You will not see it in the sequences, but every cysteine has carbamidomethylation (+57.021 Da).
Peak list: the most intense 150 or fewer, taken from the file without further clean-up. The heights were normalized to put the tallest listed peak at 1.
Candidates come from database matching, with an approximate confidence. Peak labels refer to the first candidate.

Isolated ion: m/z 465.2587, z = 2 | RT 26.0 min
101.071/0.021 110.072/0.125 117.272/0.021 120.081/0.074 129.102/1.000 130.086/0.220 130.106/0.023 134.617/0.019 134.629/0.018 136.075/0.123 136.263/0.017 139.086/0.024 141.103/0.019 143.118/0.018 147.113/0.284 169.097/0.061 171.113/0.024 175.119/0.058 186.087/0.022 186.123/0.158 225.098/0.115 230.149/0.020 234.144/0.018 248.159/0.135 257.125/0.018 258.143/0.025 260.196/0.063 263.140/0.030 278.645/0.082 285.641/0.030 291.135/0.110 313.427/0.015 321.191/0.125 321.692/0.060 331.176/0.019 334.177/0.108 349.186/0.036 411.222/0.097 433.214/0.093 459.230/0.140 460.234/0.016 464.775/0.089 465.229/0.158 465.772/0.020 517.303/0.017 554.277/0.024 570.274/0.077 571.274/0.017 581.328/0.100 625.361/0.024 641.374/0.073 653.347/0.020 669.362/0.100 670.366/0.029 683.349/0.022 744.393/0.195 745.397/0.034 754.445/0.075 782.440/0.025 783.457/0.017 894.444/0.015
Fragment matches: 129.102 -> y1-H2O, 130.086 -> y1-NH3, 130.106 -> y1-H2O 13C, 136.075 -> Y immonium, 147.113 -> y1, 169.097 -> b2-NH3, 186.123 -> b2, 230.149 -> y2-H2O, 248.159 -> y2, 321.191 -> a3, 331.176 -> b3-H2O, 334.177 -> internal YGI, 349.186 -> b3, 411.222 -> y3, 581.328 -> y5, 744.393 -> y6, 745.397 -> y6 13C
Proposed sequence: GKYGIYTK, probability 0.99
Mods: none | Molecular formula: C44H68N10O12 | Intensity explained: 57% | Bond coverage: 5 of 7

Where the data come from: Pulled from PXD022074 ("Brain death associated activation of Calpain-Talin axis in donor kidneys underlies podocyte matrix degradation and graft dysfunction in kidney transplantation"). Organism(s): Homo sapiens. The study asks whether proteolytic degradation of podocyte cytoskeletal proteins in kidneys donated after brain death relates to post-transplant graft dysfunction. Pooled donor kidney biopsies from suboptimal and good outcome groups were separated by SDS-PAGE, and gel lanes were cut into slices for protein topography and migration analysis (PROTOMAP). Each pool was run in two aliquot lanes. Conditions of this sample: run type: fraction series; material: kidney cortex biopsy, pooled; fraction: gel slice 11. The proteins were cleaved with trypsin. The instrument used was Q Exactive HF.